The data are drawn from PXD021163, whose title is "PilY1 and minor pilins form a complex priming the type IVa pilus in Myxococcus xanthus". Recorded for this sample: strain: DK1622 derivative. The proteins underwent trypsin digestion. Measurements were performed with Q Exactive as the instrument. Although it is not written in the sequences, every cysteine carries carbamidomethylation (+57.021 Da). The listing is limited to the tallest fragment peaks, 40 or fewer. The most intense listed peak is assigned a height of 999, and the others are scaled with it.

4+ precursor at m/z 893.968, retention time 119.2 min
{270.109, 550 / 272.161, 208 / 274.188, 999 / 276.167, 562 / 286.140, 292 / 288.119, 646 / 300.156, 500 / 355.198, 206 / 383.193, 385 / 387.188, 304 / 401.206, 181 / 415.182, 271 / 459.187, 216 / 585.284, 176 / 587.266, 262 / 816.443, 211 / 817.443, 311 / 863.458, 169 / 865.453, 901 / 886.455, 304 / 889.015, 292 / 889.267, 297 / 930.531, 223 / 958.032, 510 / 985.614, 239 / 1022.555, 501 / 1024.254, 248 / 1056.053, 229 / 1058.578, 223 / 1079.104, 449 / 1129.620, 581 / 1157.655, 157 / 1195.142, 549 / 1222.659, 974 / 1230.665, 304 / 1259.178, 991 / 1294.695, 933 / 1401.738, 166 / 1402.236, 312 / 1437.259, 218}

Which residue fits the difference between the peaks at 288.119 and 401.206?
The residue matching the gap of 113.087 is leucine or isoleucine (L/I), residue mass 113.084.

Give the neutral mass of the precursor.
Neutral mass = 4 × (m/z − 1.00728) = 3571.843 Da.

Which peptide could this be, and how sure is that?
AESLADIADVAGAMTLEGLLGSHKPFIPEIHDVR
ID confidence: high

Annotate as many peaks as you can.
270.11: b3-H2O
272.16: internal-SLA
274.19: y2
286.14: internal-ADV
288.12: b3
300.16: internal-LAD
383.19: b4-H2O
387.19: internal-SLAD
401.21: b4
415.18: internal-DIAD
587.27: b6
816.44: y14++
863.46: y24+++
865.45: y7
958.03: y17++
1022.56: y18++
1079.10: y19++
1129.62: y20++
1195.14: y21++
1222.66: y10
1230.67: y22++
1259.18: y23++
1294.70: y24++
1401.74: y26++
1402.24: y26++ isotope
1437.26: y27++

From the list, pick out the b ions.
b3, b4 and b6.

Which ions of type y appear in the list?
y2, y7, y10, y14, y17, y18, y19, y20, y21, y22, y23, y24, y26 and y27.

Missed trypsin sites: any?
None present.

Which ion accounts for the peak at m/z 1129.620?
m/z 1129.620 corresponds to y20++, i.e. the last 20 residues (TLEGLLGSHKPFIPEIHDVR), charge 2+.